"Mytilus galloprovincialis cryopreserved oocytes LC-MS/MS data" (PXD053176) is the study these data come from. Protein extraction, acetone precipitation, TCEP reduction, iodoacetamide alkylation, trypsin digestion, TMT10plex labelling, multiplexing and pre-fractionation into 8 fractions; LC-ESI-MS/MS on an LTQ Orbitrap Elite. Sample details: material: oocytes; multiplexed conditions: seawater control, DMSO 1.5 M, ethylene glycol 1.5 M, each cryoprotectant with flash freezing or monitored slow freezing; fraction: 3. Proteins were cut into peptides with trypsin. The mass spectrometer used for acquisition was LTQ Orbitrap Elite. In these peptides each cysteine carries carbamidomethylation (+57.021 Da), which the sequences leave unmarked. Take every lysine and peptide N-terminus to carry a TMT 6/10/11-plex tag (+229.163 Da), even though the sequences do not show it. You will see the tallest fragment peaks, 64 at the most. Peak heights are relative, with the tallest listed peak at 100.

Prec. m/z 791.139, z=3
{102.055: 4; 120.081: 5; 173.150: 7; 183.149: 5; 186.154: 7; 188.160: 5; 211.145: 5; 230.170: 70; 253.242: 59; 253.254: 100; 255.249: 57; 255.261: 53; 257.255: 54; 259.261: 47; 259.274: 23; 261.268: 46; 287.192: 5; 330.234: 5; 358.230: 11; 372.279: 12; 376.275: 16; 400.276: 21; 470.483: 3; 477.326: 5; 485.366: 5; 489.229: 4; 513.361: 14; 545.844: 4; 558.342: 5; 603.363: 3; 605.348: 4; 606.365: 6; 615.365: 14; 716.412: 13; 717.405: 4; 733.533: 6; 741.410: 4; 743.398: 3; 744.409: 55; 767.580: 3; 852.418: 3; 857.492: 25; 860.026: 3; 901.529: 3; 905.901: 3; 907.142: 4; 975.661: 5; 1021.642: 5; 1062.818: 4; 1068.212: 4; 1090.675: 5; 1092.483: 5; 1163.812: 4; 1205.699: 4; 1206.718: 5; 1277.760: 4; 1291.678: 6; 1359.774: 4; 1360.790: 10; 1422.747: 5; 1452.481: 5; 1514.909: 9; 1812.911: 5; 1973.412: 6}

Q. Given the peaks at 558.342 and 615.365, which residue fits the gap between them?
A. Taking the difference yields 57.023, in agreement with glycine (G), residue mass 57.021.

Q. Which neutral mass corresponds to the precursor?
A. Taking the proton mass 1.00728 off the m/z and then multiplying by 3 gives 2370.395 Da.

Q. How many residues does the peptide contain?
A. The peptide has 15 residues.

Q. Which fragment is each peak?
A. 376.275: y1 +K | 733.533: y2 +K | 975.661: y4 +EI | 1090.675: y5 +D | 545.844: y5 2+ | 1205.699: y6 +D | 603.363: y6 2+ | 1514.909: y9 +PIV | 358.230: b1 +Q | 558.342: b3 +SL | 615.365: b4 +G | 744.409: b5 +E | 857.492: b6 +I | 330.234: a1 | 716.412: a5 | 102.055: imm. E | 230.170: intact tag

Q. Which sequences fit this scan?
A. QSLGEIPIVDDEIKK (prob. 99%)